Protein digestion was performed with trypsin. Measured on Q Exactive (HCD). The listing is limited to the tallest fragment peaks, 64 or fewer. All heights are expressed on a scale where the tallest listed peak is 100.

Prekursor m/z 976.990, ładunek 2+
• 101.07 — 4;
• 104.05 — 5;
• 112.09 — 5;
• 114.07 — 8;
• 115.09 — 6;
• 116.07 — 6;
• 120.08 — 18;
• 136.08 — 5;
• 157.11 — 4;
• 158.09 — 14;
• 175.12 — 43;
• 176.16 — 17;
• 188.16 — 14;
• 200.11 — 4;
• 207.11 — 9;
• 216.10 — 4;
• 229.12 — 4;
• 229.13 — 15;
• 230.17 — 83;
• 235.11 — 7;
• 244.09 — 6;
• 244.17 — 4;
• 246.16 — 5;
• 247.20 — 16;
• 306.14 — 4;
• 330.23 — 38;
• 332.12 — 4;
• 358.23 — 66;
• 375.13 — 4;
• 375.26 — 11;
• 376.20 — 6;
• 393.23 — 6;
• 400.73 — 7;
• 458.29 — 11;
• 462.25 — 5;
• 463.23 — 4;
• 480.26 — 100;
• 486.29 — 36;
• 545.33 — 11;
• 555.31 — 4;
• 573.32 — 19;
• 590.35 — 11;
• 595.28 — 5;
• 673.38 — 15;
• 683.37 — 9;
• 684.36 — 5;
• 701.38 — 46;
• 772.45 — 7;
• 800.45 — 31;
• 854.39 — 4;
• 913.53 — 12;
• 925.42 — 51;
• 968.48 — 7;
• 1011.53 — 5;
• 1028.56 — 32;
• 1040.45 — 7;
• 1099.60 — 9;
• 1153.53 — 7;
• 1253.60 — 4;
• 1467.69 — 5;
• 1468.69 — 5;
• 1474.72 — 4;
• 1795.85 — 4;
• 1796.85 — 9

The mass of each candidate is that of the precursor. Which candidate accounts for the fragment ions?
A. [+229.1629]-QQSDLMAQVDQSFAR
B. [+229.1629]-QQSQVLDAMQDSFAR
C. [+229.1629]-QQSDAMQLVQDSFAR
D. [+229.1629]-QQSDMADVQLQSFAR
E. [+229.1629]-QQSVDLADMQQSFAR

B, namely [+229.1629]-QQSQVLDAMQDSFAR. Per candidate, the matched b and y ions number 8 for A, 18 for B, 9 for C, 8 for D and 8 for E.

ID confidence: confident
Assignments:
| m/z | ion |
|---|---|
| 101.07 | imm Q |
| 104.05 | imm M |
| 112.09 | imm R-NH3 |
| 120.08 | imm F |
| 157.11 | y_1-H2O |
| 158.09 | y_1-NH3 |
| 175.12 | y_1 |
| 207.11 | internal-SF-CO |
| 216.10 | internal-QS |
| 229.12 | internal-LD |
| 229.13 | y_2-NH3 |
| 230.17 | whole tag |
| 235.11 | internal-SF |
| 244.09 | internal-QD |
| 246.16 | y_2 |
| 306.14 | internal-SFA |
| 330.23 | a_1 |
| 358.23 | b_1 |
| 375.13 | internal-MQD |
| 376.20 | y_3-NH3 |
| 393.23 | y_3 |
| 458.29 | a_2 |
| 462.25 | y_4-H2O |
| 463.23 | y_4-NH3 |
| 480.26 | y_4 |
| 486.29 | b_2 |
| 545.33 | a_3 |
| 555.31 | b_3-H2O |
| 573.32 | b_3 |
| 595.28 | y_5 |
| 673.38 | a_4 |
| 683.37 | b_4-H2O |
| 684.36 | b_4-NH3 |
| 701.38 | b_4 |
| 772.45 | a_5 |
| 800.45 | b_5 |
| 854.39 | y_7 |
| 913.53 | b_6 |
| 925.42 | y_8 |
| 968.48 | prec-NH3²⁺ |
| 1011.53 | b_7-NH3 |
| 1028.56 | b_7 |
| 1040.45 | y_9 |
| 1099.60 | b_8 |
| 1153.53 | y_10 |
| 1467.69 | y_13 |
| 1468.69 | y_13 13C |